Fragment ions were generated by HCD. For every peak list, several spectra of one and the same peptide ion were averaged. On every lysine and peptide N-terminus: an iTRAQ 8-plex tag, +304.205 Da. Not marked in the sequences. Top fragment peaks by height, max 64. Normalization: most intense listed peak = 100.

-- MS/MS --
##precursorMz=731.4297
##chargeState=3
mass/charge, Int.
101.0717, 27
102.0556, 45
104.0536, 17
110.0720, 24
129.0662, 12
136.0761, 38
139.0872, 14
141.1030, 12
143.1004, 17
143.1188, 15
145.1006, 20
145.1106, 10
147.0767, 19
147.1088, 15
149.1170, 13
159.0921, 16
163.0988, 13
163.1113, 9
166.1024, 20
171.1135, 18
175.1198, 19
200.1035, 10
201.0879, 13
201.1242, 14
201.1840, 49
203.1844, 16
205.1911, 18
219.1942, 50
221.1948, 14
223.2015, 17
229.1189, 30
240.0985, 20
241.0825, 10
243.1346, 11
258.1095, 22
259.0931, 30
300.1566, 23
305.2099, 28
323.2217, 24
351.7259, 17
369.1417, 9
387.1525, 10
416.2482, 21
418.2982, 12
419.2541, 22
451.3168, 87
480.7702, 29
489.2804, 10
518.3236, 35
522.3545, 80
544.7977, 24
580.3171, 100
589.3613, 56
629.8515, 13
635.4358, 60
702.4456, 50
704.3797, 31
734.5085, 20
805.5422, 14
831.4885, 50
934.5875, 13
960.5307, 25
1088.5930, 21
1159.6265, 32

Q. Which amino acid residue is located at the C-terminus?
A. The residue is lysine (K).

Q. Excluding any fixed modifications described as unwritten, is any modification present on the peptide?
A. No, there is none to report.

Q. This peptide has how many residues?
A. Peptide length = 15 residues.

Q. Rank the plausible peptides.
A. NVALEEQAVEAVLAK
Estimated confidence: 99%
Alternative assignments: none close

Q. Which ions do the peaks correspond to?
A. 451.3168 y1; 522.3545 y2; 635.4358 y3; 734.5085 y4; 805.5422 y5; 934.5875 y6; 419.2541 b1; 518.3236 b2; 589.3613 b3; 702.4456 b4; 831.4885 b5; 960.5307 b6; 1088.5930 b7; 1159.6265 b8; 300.1566 internal AVE; 369.1417 internal EEQ-H2O; 387.1525 internal EEQ; 101.0717 imm Q; 102.0556 imm E; 305.2099 intact tag

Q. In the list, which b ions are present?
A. b1, b2, b3, b4, b5, b6, b7 and b8.

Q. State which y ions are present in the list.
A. y1, y2, y3, y4, y5 and y6.

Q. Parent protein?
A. Trigger factor (tig, P0A850), residues 400 to 414.